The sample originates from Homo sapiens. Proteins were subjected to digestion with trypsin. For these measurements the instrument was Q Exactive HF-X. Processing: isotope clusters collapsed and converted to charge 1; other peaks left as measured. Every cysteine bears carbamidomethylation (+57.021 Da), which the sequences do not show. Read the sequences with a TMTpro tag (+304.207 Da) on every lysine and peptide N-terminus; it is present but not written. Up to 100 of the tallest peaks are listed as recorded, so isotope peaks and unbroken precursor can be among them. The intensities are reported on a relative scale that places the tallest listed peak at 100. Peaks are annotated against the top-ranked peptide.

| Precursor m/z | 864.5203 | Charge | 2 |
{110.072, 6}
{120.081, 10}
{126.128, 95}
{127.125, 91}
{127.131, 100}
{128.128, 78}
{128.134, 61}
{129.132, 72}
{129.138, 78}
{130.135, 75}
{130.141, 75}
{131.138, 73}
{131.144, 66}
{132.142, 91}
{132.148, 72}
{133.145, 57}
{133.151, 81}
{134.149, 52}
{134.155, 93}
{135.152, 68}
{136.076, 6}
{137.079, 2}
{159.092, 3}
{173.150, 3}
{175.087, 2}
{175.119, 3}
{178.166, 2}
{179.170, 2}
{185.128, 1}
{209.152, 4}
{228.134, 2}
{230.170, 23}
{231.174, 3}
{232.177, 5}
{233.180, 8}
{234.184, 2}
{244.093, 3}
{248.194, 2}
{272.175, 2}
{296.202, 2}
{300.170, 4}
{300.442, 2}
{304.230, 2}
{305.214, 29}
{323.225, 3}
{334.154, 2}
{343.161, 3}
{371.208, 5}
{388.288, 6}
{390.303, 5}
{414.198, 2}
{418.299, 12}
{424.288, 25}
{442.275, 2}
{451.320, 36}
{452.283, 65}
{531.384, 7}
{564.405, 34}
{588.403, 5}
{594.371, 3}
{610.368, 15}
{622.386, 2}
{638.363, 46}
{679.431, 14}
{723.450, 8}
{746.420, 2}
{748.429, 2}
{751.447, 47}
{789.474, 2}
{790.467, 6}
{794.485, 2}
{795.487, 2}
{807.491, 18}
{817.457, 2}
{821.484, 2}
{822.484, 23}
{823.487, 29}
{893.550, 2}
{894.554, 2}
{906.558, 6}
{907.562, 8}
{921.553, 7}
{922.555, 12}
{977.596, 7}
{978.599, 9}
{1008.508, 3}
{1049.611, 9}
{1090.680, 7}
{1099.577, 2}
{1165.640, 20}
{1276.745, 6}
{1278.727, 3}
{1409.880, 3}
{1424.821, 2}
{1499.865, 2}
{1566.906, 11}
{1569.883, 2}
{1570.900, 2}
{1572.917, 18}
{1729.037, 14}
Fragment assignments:
mz,ion
451.320,y1+ +K
564.405,y2+ +L
679.431,y3+ +D
807.491,y4+ +Q
906.558,y5+ +V
977.596,y6+ +A
1090.680,y7+ +L
452.283,b1+ +F
638.363,b2+ +W
751.447,b3+ +L
822.484,b4+ +A
921.553,b5+ +V
1049.611,b6+ +Q
789.474,y4-H2O+
790.467,y4-NH3+
424.288,a1+
610.368,a2+
723.450,a3+
794.485,a4+
185.128,int LA
228.134,int VQ
244.093,int QD
272.175,int WL-CO
300.170,int WL
343.161,int VQD
371.208,int WLA
414.198,int AVQD
120.081,Imm-F
159.092,Imm-W
305.214,whole tag
126.128,reporter ion
127.125,reporter ion
127.131,reporter ion
128.128,reporter ion
128.134,reporter ion
129.132,reporter ion
129.138,reporter ion
130.135,reporter ion
130.141,reporter ion
131.138,reporter ion
131.144,reporter ion
132.142,reporter ion
132.148,reporter ion
133.145,reporter ion
133.151,reporter ion
134.149,reporter ion
134.155,reporter ion
135.152,reporter ion
ID: FWLAVQDLK (confidence 99%)
Molecular formula: C71[13C]14H132N14[15N]4O19; Calculated monoisotopic mass: 1727.0267 Da; Intensity explained: 87%; Protein match: Regulator of G-protein signaling 6 (RGS6, P49758); Species: Homo sapiens; Precursor neutral mass: 1727.026 Da